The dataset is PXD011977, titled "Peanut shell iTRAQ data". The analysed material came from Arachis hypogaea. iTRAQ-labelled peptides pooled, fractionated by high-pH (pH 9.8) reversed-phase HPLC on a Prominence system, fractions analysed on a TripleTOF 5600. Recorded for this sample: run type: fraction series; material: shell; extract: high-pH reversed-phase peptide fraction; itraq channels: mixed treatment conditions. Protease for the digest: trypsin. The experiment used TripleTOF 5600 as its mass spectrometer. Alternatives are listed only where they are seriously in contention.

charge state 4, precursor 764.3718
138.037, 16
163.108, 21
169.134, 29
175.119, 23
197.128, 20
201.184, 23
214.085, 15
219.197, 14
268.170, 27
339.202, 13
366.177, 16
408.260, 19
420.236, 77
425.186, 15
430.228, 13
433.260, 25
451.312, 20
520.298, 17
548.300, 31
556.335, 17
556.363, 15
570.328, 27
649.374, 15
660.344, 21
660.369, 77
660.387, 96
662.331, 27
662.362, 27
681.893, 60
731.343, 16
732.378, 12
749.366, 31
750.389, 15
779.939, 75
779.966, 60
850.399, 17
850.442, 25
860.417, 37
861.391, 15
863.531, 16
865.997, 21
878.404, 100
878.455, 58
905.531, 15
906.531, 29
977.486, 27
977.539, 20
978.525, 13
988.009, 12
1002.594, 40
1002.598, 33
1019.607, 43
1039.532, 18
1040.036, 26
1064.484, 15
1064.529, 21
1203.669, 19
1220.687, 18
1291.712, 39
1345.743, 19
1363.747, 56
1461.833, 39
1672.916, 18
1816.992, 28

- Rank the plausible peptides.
  [+304.2054]-DQNSEVSSSSGNPVAASNPPVRPAGLGR
Estimated confidence: 0.99

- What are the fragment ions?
  175.119 is y1 +R; 570.328 is y6; 1019.607 is y10; 1220.687 is y12 +SN; 1291.712 is y13 +A; 681.893 is y14^2 +A; 1461.833 is y15 +V; 779.939 is y16^2 +P; 520.298 is y16^3; 1672.916 is y17 +N; 1816.992 is y19 +SG; 1039.532 is y22^2 +SSS; 420.236 is b1 +[+304.2054]-D; 548.300 is b2 +Q; 662.331 is b3 +N; 749.366 is b4 +S; 878.404 is b5 +E; 977.486 is b6 +V; 1064.529 is b7 +S; 905.531 is y9-NH3; 1002.594 is y10-NH3; 1203.669 is y12-NH3; 1345.743 is y14-NH3; 731.343 is b4-H2O; 860.417 is b5-H2O; 861.391 is b5-NH3; 169.134 is internal PV-CO; 197.128 is internal PV; 339.202 is internal PVAA; 1040.036 is y22^2 13C

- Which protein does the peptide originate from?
  AIG1-type G domain-containing protein (Ahy_B02g059432, A0A445AGV1), residues 416 to 443.

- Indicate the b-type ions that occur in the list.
  b1, b2, b3, b4, b5, b6 and b7.

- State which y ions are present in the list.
  y1, y6, y10, y12, y13, y14, y15, y16, y17, y19 and y22.

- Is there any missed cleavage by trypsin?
  None present.